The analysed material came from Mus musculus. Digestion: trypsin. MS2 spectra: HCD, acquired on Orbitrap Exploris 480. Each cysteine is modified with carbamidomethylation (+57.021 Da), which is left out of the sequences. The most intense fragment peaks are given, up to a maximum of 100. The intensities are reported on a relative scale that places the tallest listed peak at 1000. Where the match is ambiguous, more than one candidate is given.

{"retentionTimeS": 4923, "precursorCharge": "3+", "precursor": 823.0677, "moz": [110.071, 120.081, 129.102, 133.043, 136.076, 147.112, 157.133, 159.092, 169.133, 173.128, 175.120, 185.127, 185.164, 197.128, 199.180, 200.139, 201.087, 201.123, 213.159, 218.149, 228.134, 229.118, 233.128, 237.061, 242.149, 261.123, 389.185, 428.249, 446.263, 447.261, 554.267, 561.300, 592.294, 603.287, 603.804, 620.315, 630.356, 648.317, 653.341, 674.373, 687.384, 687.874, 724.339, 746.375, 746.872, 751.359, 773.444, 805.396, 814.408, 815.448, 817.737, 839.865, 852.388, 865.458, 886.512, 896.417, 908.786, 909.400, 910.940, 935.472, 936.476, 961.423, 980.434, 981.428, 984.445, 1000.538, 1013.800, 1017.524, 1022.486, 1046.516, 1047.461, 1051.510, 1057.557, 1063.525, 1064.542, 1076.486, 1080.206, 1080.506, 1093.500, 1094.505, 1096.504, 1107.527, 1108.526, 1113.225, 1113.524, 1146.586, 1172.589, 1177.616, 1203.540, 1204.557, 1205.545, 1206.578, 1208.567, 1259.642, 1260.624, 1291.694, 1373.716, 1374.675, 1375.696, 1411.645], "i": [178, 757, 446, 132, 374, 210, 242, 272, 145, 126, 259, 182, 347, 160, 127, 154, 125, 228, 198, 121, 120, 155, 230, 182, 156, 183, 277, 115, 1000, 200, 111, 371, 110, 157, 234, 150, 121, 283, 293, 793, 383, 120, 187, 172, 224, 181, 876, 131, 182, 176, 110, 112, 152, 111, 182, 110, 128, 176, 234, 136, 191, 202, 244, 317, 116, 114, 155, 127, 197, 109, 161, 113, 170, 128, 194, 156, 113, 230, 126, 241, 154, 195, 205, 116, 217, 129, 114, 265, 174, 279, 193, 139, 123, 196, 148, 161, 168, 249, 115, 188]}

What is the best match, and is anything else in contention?
ALFCGVTCALDSDGNLVLDPTTK - 99%

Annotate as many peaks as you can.
y1 at 147.112, y4 at 446.263, y6 at 674.373, y7 at 773.444, y8 at 886.512, y12 at 1259.642, y13 at 1374.675, b2 at 185.127, b6 at 648.317, b8 at 909.400, b9 at 980.434, b10 at 1093.500, b11 at 1208.567, y1-H2O at 129.102, y4-H2O at 428.249, a2 at 157.133, imm. F at 120.081, imm. C(cam) at 133.043

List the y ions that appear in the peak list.
y1, y4, y6, y7, y8, y12 and y13.